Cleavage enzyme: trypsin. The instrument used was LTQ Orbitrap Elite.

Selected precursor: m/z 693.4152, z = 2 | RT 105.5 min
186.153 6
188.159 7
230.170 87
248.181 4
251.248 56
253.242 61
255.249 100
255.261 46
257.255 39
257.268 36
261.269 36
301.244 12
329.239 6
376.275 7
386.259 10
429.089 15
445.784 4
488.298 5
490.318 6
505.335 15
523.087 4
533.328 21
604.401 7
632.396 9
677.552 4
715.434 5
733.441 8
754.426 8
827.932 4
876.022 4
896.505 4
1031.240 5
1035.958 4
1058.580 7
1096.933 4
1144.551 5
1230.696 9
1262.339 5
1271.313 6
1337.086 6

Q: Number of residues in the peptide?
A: Length: 8 residues.

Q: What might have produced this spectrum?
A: (tmt)-VGFVTYNK(tmt) - confident, 99%

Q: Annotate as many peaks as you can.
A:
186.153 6 ?
188.159 7 ?
230.170 87 cleaved tag
248.181 4 ?
251.248 56 ?
253.242 61 ?
255.249 100 ?
255.261 46 ?
257.255 39 ?
257.268 36 ?
261.269 36 ?
301.244 12 a1
329.239 6 b1
376.275 7 y1
386.259 10 b2
429.089 15 ?
445.784 4 ?
488.298 5 ?
490.318 6 y2
505.335 15 a3
523.087 4 ?
533.328 21 b3
604.401 7 a4
632.396 9 b4
677.552 4 ?
715.434 5 b5-H2O
733.441 8 b5
754.426 8 y4
827.932 4 ?
876.022 4 ?
896.505 4 b6
1031.240 5 ?
1035.958 4 ?
1058.580 7 ?
1096.933 4 ?
1144.551 5 ?
1230.696 9 ?
1262.339 5 ?
1271.313 6 ?
1337.086 6 ?

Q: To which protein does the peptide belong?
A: SEC24 homolog C, COPII coat complex component (A0A3Q2DGV4), residues 701 to 708 (not unique: other genes encoding it, 4).

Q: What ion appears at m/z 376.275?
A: What appears at m/z 376.275 is y1, namely the last residue (K), charge 1+.